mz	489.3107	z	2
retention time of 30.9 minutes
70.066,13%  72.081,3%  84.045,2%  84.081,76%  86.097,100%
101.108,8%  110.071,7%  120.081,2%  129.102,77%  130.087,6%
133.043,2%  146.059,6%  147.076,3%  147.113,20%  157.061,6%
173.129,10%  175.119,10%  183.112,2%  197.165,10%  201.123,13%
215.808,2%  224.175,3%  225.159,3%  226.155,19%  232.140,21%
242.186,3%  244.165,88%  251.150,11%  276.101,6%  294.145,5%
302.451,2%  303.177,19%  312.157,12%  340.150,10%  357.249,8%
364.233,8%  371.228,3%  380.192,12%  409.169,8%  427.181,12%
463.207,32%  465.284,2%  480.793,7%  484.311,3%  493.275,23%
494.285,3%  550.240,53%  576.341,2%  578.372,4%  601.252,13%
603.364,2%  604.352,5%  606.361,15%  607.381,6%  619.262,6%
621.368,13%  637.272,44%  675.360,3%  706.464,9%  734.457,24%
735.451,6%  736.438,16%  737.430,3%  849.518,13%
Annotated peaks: P immonium (70.066); E-18 immonium (84.045); K-17 immonium (84.081); L/I immonium (86.097); a1 (101.108); H immonium (110.071); y1-18 (129.102); y1-17 (130.087); y1 (147.113); b2-18 (224.175); b2-17 (225.159); y2-18 (226.155); b2 (242.186); y2 (244.165); y3 (357.249); int LHL (364.233); b3 (371.228); int ELH (380.192); p-17^2+ (480.793); b4 (484.311); int LELH (493.275); b5-18 (603.364); b5 (621.368); a6 (706.464); b6 (734.457); y6 (736.438); y7 (849.518)
Ranking:
1. KLELHLPK: 0.99
Modified residues: none | Error: -0.1 ppm | Intensity explained: 60% | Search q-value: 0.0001 | Organism: Homo sapiens | Neutral mass: 976.607 Da

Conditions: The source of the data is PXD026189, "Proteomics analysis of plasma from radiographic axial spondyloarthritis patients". The sample is from Homo sapiens. Recorded for this sample: material: depleted plasma; treatment: adalimumab; clinical group: axial spondyloarthritis, non-responder. The proteins underwent trypsin digestion. The spectra were recorded on Q Exactive HF.